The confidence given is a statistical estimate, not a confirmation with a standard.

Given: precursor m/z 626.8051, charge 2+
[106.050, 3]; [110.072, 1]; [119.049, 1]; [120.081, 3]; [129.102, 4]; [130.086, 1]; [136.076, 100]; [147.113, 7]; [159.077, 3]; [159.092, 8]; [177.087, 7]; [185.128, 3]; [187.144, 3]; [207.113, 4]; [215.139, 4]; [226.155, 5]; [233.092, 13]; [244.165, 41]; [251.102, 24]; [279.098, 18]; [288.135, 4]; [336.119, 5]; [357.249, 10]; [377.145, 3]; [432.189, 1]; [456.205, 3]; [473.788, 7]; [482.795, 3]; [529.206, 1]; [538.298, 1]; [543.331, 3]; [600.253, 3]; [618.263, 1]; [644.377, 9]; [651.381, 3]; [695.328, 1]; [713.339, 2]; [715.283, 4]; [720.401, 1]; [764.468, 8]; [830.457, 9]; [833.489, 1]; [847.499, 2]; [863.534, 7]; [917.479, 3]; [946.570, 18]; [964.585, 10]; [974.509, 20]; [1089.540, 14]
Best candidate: YDGSWTWLPK (99%)
Molecular formula: C61H81N13O16
Theoretical neutral mass: 1251.5924 Da
Bond coverage: 9 of 9
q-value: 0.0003
From protein: Transmembrane protein 240 (Tmem240, B2RWJ3)
Protein positions: 124-133
Measured neutral mass: 1251.596 Da
Order not shown by the fragments: none
Peak labels:
y1: 147.113
y2: 244.165
y3: 357.249
y4: 543.331
y5: 644.377
y6: 830.457
y8: 974.509
y9: 1089.540
b2: 279.098
b3: 336.119
y1-H2O: 129.102
y1-NH3: 130.086
y2-H2O: 226.155
a2: 251.102
int(WT): 288.135
int(GSWT): 432.189
imm(Y): 136.076
imm(W): 159.092

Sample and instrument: The sample comes from Mus musculus. Digestion: trypsin. MS instrument: Q Exactive.